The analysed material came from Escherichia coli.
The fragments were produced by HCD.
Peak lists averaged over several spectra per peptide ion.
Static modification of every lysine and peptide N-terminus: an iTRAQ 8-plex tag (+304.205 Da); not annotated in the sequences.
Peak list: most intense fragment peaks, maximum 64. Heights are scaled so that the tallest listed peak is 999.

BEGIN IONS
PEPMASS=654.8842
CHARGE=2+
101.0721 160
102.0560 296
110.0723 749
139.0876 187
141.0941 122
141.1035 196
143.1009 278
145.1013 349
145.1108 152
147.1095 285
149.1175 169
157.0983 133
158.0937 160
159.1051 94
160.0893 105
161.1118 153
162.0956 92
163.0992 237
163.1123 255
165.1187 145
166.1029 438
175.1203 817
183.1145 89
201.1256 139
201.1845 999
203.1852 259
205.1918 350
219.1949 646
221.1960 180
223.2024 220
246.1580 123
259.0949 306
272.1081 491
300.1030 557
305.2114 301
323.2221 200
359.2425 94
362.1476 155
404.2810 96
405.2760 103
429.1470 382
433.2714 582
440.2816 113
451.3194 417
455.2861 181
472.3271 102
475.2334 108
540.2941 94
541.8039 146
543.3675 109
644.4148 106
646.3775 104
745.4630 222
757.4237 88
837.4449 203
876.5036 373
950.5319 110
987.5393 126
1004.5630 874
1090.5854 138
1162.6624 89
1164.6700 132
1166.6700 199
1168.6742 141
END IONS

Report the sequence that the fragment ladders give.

The 2+ precursor ion, m/z 654.8842, has neutral mass 1307.754 Da.

The y series is read from the C-terminus and starts from water plus a proton (19.018):
y1 175.1203: +156.1025 = R
y2 246.1580: +71.0377 = A
y3 359.2425: +113.0845 = L/I
y4 472.3271: +113.0846 = L/I
y5 543.3675: +71.0404 = A
y6 644.4148: +101.0473 = T
y7 745.4630: +101.0482 = T
y8 876.5036: +131.0406 = M
Delta mass, final y ion to intact peptide (MH+): 432.26 = Q with the terminal +304.21

b fragments, read from the N-terminus, starting with one proton (1.007):
b1 433.2714: +432.2641 = Q with the terminal +304.21
b(n) 837.4449: +404.1735 = a gap that this step does not resolve
b(n) 950.5319: +113.0870 = L/I
Gap from the last b ion to MH+ - H2O: 340.22 = a gap that this step does not resolve

The match is the peptide QMTTAIIAR. Its calculated mass is 1307.754 Da. The masses do not tell L from I, so that choice is not read from the ladders.

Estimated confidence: 99%
Fragment matches: 101.07 -> imm(Q), 158.09 -> y1-NH3, 175.12 -> y1, 246.16 -> y2, 305.21 -> tag ion, 359.24 -> y3, 405.28 -> a1, 433.27 -> b1, 472.33 -> y4, 543.37 -> y5, 644.41 -> y6, 646.38 -> prec-NH3²⁺, 745.46 -> y7, 837.44 -> b5, 876.50 -> y8, 950.53 -> b6